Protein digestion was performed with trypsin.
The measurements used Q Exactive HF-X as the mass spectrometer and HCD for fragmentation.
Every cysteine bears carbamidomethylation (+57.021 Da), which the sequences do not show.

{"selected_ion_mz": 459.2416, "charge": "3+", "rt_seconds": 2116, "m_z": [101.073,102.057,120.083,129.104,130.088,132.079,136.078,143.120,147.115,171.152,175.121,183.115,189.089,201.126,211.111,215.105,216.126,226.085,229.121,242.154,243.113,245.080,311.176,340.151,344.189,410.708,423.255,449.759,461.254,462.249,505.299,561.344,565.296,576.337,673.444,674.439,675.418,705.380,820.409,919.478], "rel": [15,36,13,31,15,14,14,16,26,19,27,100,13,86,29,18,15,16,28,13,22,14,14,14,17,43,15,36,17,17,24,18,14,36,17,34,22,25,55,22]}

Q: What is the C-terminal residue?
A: It is arginine (R).

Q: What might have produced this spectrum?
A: EVEVVDEAAMKR, 99%

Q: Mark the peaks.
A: 175.121 y(1) +R; 505.299 y(4) +AMK; 576.337 y(5) +A; 705.380 y(6) +E; 820.409 y(7) +D; 410.708 y(7)^2; 919.478 y(8) +V; 229.121 b(2) +EV; 344.189 y(6)-H2O^2; 565.296 y(10)-H2O^2; 211.111 b(2)-H2O; 340.151 b(3)-H2O; 102.057 a(1); 201.126 a(2); 215.105 VD internal; 245.080 DE internal

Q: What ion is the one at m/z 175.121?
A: Identity of m/z 175.121: y(1) - the last residue (R), charge 1+.

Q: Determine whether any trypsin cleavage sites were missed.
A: Cleavage did not occur after K11; the total is 1.

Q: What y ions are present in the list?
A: y1, y4, y5, y6, y7 and y8.

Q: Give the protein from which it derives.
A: Bifunctional protein PyrR (pyrR, A0A4R9CFH5, Carnobacterium divergens), residues 7 to 18.